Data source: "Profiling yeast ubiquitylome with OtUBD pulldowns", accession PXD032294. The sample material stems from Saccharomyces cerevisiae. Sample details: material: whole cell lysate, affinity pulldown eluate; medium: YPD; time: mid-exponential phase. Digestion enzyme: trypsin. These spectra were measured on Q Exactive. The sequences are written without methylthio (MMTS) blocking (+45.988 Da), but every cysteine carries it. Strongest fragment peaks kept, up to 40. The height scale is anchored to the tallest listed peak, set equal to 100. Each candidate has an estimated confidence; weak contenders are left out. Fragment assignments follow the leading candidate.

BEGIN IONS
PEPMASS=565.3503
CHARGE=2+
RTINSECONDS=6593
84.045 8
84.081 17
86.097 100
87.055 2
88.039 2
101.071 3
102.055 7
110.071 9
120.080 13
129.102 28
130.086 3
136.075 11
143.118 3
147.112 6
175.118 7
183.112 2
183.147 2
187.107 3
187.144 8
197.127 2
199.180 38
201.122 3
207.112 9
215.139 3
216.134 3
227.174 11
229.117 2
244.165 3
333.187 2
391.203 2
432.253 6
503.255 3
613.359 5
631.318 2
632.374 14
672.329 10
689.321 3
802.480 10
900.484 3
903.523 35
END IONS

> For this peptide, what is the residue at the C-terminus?
R = arginine.

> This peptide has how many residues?
The peptide has 11 residues.

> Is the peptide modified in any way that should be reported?
Modifications to report: none.

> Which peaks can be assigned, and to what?
| m/z | ion |
|---|---|
| 175.12 | y(1) |
| 333.19 | y(3) |
| 432.25 | y(4) |
| 632.37 | y(6) |
| 802.48 | y(8) |
| 903.52 | y(9) |
| 227.17 | b(2) |
| 199.18 | a(2) |
| 183.11 | LS-H2O internal |
| 187.14 | IT-CO internal |
| 197.13 | IT-H2O internal |
| 201.12 | LS internal |
| 215.14 | IT internal |
| 86.10 | imm. L/I |

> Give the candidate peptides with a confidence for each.
LITGLSIVASR 99%

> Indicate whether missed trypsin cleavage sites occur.
No, none.